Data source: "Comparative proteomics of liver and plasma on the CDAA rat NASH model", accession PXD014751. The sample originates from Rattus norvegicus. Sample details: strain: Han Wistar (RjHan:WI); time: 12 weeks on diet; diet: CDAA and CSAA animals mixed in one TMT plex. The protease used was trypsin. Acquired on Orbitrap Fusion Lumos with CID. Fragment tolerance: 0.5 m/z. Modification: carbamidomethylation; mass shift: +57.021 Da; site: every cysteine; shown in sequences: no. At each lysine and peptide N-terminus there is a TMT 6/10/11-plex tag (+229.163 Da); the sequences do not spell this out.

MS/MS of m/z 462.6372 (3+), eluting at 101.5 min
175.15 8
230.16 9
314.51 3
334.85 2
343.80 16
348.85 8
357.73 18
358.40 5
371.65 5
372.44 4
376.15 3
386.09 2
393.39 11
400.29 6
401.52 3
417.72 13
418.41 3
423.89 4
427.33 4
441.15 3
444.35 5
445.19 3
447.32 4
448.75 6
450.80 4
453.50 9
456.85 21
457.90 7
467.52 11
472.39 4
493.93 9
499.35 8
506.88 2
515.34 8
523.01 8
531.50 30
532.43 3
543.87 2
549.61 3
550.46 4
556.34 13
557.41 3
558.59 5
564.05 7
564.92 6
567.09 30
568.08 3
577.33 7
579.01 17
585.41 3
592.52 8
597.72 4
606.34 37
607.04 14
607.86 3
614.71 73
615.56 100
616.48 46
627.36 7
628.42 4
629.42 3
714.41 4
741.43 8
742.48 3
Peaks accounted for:
606.34: b8++
456.85: precursor-H2O+++
556.34: b4+
493.93: y7++
741.43: b6+
499.35: b3+
175.15: y1+
400.29: b2+
742.48: b6+ isotope
557.41: b4+ isotope
ID: GIVGANLKR
How sure: firm, 99%
PTMs: only the fixed ones
Formula: C56[13C]8H114N16[15N]2O15
Calculated mass: 1384.8920 Da
Mass error: -1.6 ppm
Explained intensity: 17%
Bond coverage: 5 of 8
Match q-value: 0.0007